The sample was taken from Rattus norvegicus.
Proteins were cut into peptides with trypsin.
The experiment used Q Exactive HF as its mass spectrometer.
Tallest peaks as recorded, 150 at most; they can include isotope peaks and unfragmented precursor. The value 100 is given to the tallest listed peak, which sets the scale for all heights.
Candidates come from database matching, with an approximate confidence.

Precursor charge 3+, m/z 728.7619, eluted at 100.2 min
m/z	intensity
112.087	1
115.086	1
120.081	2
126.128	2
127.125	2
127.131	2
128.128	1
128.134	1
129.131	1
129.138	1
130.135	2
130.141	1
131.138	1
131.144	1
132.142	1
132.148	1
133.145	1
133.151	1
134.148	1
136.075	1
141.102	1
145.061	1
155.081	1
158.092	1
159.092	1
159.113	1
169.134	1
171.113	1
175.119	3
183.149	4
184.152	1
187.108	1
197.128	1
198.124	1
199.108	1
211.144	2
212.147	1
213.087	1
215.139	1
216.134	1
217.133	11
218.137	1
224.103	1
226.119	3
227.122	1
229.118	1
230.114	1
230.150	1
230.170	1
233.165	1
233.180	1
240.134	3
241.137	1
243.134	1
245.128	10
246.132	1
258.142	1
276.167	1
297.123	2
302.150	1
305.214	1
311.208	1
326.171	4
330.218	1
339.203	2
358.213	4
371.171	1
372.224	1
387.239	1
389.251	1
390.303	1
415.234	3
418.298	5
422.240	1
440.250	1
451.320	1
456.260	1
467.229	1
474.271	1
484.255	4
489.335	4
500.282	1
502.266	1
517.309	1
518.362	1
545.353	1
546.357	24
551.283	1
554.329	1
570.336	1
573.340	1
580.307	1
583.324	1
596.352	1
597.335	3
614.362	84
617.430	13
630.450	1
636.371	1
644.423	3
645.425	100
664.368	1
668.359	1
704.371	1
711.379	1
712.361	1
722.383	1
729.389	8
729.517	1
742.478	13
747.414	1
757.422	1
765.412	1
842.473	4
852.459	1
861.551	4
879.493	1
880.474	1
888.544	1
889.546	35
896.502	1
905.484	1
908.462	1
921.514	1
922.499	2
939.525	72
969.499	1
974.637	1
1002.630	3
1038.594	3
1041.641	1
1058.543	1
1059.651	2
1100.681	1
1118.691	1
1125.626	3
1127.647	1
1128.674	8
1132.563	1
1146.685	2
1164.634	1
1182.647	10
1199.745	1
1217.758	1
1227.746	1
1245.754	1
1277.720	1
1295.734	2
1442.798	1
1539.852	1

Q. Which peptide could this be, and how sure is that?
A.
1. [TMTpro]-LAGVPFLGSVPLDPQLTR [99%]

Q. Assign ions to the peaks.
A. b4 at 645.425, y5 at 614.362, y8 at 939.525, b6 at 889.546, b3 at 546.357, a4 at 617.430, b5 at 742.478, PF-CO internal at 217.133, y11 at 1182.647, PF internal at 245.128, b9-H2O at 1128.674, b1 at 418.298, b2 at 489.335, PFL internal at 358.213, PL-CO internal at 183.149, PLD internal at 326.171, y7 at 842.473, a6 at 861.551, LGS-H2O internal at 240.134, y5-NH3 at 597.335, PFLG internal at 415.234, y10 at 1125.626, y9 at 1038.594, PQ internal at 226.119, b7 at 1002.630, y1 at 175.119, y8-NH3 at 922.499, PQL internal at 339.203, y12 at 1295.734, Imm-F at 120.081, PL internal at 211.144, b8 at 1059.651, tag reporter at 126.128, tag reporter at 127.131, tag reporter at 127.125, b9 at 1146.685, tag reporter at 130.135, tag reporter at 132.148, tag reporter at 133.145, y11-H2O at 1164.634, tag reporter at 131.138, tag reporter at 132.142, tag reporter at 128.134, tag reporter at 131.144, tag reporter at 130.141, tag reporter at 129.131, tag reporter at 134.148, tag reporter at 133.151, PF internal M+1 at 246.132, a1 at 390.303, PF-CO internal M+1 at 218.137, LGS internal at 258.142, PLDPQL internal at 664.368, whole tag at 305.214, y2 at 276.167, y6-NH3 at 712.361, tag reporter at 129.138, PFLGS internal at 502.266, PLDPQ internal at 551.283, LG internal at 171.113, PQ-CO internal at 198.124, y3 at 389.251, tag reporter at 128.128, PQLT internal at 440.250, SV-CO internal at 159.113, y3-NH3 at 372.224, y4 at 517.309, b10-H2O at 1227.746, LT internal at 215.139, y5-H2O at 596.352, y13 at 1442.798, GS internal at 145.061, y8-H2O at 921.514, b10 at 1245.754, y1-NH3 at 158.092, a7 at 974.637, y12-H2O at 1277.720, PL-CO internal M+1 at 184.152, a9 at 1118.691, y4-NH3 at 500.282, VP internal at 197.128, a10 at 1217.758, y14 at 1539.852, PQ internal M+1 at 227.122, LGS-H2O internal M+1 at 241.137, Imm-R-NH3 at 112.087, a3 at 518.362, DP internal at 213.087, VP-CO internal at 169.134, b8-H2O at 1041.641, y6-H2O at 711.379, SV internal at 187.108, PL internal M+1 at 212.147, LD internal at 229.118